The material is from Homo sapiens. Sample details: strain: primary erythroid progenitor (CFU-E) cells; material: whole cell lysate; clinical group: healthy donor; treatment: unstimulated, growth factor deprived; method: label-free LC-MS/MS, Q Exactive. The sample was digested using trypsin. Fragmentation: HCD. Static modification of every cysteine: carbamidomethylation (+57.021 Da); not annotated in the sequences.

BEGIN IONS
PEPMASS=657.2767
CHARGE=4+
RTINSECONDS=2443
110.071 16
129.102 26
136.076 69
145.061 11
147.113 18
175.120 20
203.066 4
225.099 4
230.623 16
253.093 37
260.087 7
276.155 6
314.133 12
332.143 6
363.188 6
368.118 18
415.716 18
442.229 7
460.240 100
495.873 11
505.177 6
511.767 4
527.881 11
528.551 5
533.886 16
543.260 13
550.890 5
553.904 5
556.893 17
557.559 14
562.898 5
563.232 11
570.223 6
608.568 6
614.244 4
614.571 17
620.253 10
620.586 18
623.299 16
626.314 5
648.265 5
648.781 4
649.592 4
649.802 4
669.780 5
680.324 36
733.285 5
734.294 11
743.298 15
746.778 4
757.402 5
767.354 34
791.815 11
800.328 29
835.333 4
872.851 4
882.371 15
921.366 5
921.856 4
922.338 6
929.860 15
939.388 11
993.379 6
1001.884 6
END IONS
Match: DHDHLDNHRESENSGDSGYPSEK as its M+1 isotope - 90%
Modified residues: none | Calculated mass: 2624.0760 Da | Cleavages seen: 15 of 22 | Protein match: Eukaryotic elongation factor 2 kinase (EEF2K, O00418) | Protein's organism: Homo sapiens
Fragment matches: 147.113 (y1); 276.155 (y2); 363.188 (y3); 460.240 (y4); 230.623 (y4(2+)); 623.299 (y5); 680.324 (y6); 767.354 (y7); 882.371 (y8); 939.388 (y9); 253.093 (b2); 368.118 (b3); 505.177 (b4); 733.285 (b6); 743.298 (b12(2+)); 495.873 (b12(3+)); 800.328 (b13(2+)); 533.886 (b13(3+)); 562.898 (b14(3+)); 929.860 (b16(2+)); 620.253 (b16(3+)); 1001.884 (b18(2+)); 129.102 (y1-H2O); 442.229 (y4-H2O); 669.780 (b11-H2O(2+)); 734.294 (b12-H2O(2+)); 791.815 (b13-NH3(2+)); 835.333 (b14-NH3(2+)); 921.366 (b16-NH3(2+)); 993.379 (b18-NH3(2+)); 225.099 (a2); 145.061 (internal-SG); 203.066 (internal-DS); 260.087 (internal-SGD); 314.133 (internal-PSE); 110.071 (imm(H)); 136.076 (imm(Y)); 563.232 (b14(3+) 13C); 620.586 (b16(3+) 13C)